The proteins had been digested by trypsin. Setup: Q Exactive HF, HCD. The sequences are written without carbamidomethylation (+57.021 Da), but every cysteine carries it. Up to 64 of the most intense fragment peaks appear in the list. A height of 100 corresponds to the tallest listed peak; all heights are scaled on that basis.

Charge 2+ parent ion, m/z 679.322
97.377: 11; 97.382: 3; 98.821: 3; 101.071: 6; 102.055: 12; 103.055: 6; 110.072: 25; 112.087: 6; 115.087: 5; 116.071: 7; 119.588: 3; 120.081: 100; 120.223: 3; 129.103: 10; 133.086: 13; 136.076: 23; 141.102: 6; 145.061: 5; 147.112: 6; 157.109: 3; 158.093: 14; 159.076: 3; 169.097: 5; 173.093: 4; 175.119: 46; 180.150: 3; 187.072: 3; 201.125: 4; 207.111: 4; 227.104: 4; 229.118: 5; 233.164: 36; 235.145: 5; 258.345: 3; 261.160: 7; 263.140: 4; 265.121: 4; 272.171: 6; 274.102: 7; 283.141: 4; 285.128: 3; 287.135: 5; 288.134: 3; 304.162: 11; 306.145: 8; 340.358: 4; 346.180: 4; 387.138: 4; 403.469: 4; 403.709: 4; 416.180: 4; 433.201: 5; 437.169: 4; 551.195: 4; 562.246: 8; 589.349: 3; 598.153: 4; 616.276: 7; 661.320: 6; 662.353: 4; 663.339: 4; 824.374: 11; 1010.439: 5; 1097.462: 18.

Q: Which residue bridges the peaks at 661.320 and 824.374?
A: The peaks are 163.054 apart, matching tyrosine (Y) with residue mass 163.063.

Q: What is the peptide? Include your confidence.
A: LFSGEYVEEER
Conf.: 0.99
Other possibilities: none close

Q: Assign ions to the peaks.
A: imm E = 102.055, imm R-NH3 = 112.087, imm F = 120.081, imm Y = 136.076, internal-SG = 145.061, y1-H2O = 157.109, y1-NH3 = 158.093, internal-GE-CO = 159.076, y1 = 175.119, internal-GE = 187.072, internal-VE-CO = 201.125, internal-VE = 229.118, a2 = 233.164, internal-YV-CO = 235.145, b2 = 261.160, internal-YV = 263.140, internal-SGE = 274.102, y2-NH3 = 287.135, y2 = 304.162, y3-NH3 = 416.180, y3 = 433.201, internal-SGEY = 437.169, y4 = 562.246, y5 = 661.320, y6 = 824.374, y8 = 1010.439, y9 = 1097.462

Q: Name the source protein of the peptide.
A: Uncharacterized protein (CHLRE_12g511050v5, A8IKR9), residues 164 to 174; it is shared, with other genes numbering 1.